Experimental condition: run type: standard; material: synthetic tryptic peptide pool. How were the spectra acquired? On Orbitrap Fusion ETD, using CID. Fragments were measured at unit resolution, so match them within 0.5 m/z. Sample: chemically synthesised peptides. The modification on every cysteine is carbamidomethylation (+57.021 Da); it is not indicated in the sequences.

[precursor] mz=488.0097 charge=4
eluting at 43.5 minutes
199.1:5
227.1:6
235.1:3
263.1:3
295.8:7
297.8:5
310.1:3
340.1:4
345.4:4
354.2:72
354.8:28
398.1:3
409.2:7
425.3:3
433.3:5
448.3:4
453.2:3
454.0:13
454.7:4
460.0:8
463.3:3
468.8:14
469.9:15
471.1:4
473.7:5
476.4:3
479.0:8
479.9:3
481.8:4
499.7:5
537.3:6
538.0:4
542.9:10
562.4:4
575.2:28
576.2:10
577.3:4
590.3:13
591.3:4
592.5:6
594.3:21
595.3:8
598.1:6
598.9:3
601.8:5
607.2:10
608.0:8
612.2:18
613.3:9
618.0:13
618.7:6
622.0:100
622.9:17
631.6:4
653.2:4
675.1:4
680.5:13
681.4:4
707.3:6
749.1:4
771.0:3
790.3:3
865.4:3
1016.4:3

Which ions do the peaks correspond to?
mz,ion
199.1,a2
227.1,b2
310.1,y2
340.1,b3
354.2,y6²⁺
409.2,y3
453.2,b4
454.0,y11³⁺
537.3,y4
542.9,y9²⁺
575.2,y14³⁺
590.3,b5
591.3,b5 13C
594.3,y5
595.3,y5 13C
607.2,y10²⁺
618.0,y15³⁺
622.0,b10²⁺
680.5,y11²⁺
749.1,y12²⁺
771.0,b13²⁺
865.4,b7

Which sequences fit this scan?
1. PELLHFQDFDIGKVYK 99%

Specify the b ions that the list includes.
b2, b3, b4, b5, b7, b10 and b13.

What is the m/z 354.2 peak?
At m/z 354.2 the ion is y6²⁺, which denotes the last 6 residues (IGKVYK), charge 2+.

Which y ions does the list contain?
y2, y3, y4, y5, y6, y9, y10, y11, y12, y14 and y15.